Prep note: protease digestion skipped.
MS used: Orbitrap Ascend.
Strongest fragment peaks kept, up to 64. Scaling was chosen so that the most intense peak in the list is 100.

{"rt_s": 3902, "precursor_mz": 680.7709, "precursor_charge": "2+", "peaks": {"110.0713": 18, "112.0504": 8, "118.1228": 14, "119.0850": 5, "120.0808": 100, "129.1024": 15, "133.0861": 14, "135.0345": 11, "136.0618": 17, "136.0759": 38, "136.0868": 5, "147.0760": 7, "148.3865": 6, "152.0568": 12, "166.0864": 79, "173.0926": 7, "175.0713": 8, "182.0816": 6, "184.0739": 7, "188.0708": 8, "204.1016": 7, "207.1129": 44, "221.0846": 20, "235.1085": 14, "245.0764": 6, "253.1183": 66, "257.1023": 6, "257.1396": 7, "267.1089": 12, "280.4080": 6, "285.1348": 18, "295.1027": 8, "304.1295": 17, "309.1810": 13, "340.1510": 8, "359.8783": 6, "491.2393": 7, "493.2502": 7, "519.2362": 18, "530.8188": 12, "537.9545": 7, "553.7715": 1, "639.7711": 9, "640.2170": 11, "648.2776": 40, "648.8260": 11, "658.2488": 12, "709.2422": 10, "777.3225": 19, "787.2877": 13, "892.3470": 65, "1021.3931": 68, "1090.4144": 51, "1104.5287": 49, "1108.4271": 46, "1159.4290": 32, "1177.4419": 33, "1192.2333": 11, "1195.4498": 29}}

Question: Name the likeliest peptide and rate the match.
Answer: AYFHEEDESSF (firm, 99%)

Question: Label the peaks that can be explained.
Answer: 110.0713 H immonium | 120.0808 F immonium | 136.0759 Y immonium | 147.0760 int SS-CO | 166.0864 y1 | 175.0713 int SS | 207.1129 a2 | 235.1085 b2 | 245.0764 int ED | 253.1183 y2 | 257.1396 int FH-CO | 267.1089 int HE | 285.1348 int FH | 340.1510 y3 | 491.2393 a4 | 519.2362 b4 | 648.2776 b5 | 777.3225 b6 | 892.3470 b7 | 1021.3931 b8 | 1090.4144 b9-H2O | 1108.4271 b9 | 1177.4419 b10-H2O | 1195.4498 b10

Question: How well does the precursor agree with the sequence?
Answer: The calculated m/z equals 680.7700; accordingly, the error equals +1.3 ppm.